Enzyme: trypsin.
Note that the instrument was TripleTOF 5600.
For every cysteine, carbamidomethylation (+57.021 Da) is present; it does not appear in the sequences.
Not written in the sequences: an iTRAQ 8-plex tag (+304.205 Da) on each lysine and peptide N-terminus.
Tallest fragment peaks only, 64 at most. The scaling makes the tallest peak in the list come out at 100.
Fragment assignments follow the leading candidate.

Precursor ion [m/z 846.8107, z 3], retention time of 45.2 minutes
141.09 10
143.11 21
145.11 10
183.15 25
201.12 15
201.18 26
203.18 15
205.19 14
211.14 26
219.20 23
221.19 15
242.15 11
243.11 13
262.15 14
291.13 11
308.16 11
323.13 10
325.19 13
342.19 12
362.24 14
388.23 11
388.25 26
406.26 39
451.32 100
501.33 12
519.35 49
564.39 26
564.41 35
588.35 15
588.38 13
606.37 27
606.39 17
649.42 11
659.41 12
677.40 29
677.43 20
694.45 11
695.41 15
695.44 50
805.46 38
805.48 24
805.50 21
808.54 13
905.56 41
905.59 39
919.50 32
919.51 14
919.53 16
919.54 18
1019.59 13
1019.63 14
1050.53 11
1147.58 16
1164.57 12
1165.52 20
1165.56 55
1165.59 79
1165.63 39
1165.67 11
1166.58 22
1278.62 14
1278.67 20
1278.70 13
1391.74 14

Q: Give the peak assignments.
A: [(183.15, "int PL-CO"), (201.12, "int IS"), (211.14, "int PL"), (242.15, "int LQ"), (243.11, "int QN"), (325.19, "int NPL"), (342.19, "int PLM"), (406.26, "b1"), (451.32, "y1"), (501.33, "b2-H2O"), (519.35, "b2"), (564.41, "y2"), (606.37, "b3"), (649.42, "a4"), (659.41, "b4-H2O"), (677.40, "b4"), (677.43, "y3-H2O"), (695.44, "y3"), (805.48, "b5"), (808.54, "y4"), (905.59, "y5"), (919.51, "b6"), (1019.63, "y6"), (1147.58, "b8-H2O"), (1165.59, "b8"), (1278.67, "b9"), (1391.74, "b10")]

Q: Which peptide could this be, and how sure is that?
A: TISAQNMDILQNPLMIK - 99%

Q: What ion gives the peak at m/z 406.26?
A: Peak at m/z 406.26, assigned b1: the first residue (T), charge 1+.